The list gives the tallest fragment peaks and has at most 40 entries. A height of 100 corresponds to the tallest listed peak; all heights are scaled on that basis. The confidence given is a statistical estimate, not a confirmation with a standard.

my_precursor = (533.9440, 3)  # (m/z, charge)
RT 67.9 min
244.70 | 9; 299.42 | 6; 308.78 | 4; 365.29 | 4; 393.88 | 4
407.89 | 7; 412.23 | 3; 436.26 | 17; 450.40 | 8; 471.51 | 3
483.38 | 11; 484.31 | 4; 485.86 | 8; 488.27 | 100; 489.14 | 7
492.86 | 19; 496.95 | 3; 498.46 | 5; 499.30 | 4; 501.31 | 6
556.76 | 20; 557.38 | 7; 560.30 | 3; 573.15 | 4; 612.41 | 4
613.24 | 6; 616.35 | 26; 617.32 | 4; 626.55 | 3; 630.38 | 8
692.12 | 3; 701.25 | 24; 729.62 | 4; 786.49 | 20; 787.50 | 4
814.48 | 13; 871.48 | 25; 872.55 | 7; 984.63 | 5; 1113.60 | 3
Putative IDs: {"AQGMLEALGLQPSER": "secure, 99%"}
Calculated monoisotopic mass: 1598.8086 Da | Error: +1.0 ppm | Matched intensity: 87% | Backbone bonds with an ion: 7 of 14 | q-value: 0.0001 | From protein: hexokinase (HK3, A0A8V0Y5M6) | Position in protein: 489-503 | Neutral mass: 1598.810 Da
Peak labels: 244.70 is y(4)²⁺, 308.78 is y(5)²⁺, 365.29 is y(6)²⁺, 393.88 is y(7)²⁺, 407.89 is b(8)²⁺, 436.26 is b(9)²⁺, 450.40 is y(8)²⁺, 483.38 is b(5)-H2O, 485.86 is y(9)²⁺, 488.27 is y(4), 489.14 is y(4)+i, 492.86 is b(10)²⁺, 501.31 is b(5), 556.76 is b(11)²⁺, 612.41 is b(6)-H2O, 613.24 is b(6)-NH3, 616.35 is y(5), 617.32 is y(5)+i, 630.38 is b(6), 701.25 is y(13)²⁺ or b(7), 786.49 is y(7), 787.50 is y(7)+i, 814.48 is b(8), 871.48 is b(9), 872.55 is b(9)+i, 984.63 is b(10)

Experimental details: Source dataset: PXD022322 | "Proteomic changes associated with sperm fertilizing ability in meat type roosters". The analysed material came from Gallus gallus. Conditions of this sample: material: spermatozoa. Peptides were generated by digestion with trypsin. Instrument | LTQ Orbitrap Velos. Expect fragment mass errors of up to 0.5 m/z.